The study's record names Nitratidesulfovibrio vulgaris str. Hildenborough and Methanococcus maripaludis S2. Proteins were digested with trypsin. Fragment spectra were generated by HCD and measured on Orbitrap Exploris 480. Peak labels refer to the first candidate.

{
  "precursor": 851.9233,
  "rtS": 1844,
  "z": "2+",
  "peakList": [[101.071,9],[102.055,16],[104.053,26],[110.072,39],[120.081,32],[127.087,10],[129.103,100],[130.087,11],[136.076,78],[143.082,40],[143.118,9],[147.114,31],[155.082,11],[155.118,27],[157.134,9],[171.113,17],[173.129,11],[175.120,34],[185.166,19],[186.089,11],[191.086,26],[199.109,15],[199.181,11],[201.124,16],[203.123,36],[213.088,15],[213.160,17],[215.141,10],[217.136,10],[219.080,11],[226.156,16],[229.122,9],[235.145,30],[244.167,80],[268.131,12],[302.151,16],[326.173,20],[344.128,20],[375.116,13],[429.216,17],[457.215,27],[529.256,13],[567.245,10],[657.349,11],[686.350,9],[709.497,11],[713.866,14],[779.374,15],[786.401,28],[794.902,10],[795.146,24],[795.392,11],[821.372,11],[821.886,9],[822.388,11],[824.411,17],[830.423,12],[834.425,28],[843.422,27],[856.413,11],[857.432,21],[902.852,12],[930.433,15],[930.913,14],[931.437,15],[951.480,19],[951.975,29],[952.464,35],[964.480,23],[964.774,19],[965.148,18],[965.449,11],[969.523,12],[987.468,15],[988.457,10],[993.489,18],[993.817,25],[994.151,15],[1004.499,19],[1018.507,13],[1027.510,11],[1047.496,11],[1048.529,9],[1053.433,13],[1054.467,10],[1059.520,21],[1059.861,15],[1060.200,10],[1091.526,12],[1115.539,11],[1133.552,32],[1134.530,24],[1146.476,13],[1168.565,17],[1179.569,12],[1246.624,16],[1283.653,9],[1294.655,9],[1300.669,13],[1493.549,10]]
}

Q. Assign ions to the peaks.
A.
102.06,immonium E
104.05,immonium M
110.07,immonium H
120.08,immonium F
129.10,y1-H2O
130.09,y1-NH3
147.11,y1
344.13,b3
429.22,y7++
457.22,b4
529.26,y4
657.35,y5
786.40,y6
857.43,y7
987.47,y8-NH3
1004.50,y8
1115.54,y9-H2O
1133.55,y9
1246.62,y10

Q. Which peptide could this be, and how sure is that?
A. MPDLIEFAEKHNMK
Confidence: 99%

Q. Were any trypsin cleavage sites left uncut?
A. No cut occurred after K10, so the count is 1.

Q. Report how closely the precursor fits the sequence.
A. The calculated m/z comes out at 851.9182, for an error of +6.0 ppm.